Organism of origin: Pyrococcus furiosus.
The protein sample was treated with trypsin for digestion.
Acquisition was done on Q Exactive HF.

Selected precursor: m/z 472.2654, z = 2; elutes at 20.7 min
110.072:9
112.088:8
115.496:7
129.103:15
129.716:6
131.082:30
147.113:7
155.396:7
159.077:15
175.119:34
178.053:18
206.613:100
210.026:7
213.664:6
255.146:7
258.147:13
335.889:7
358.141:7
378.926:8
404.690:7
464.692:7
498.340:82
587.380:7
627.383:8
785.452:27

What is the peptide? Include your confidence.
ASGTEPIIR
Assignment confidence: very high
Runners-up: -

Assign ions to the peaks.
112.088: immonium R-NH3; 131.082: a2; 159.077: b2; 175.119: y1; 498.340: y4; 627.383: y5; 785.452: y7

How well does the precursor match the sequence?
The deviation from the calculated m/z of 472.2640 is +3.0 ppm.

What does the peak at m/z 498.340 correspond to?
The peak at m/z 498.340 is assigned to y4, which represents the last 4 residues (PIIR), charge 1+.

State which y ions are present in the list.
y1, y4, y5 and y7.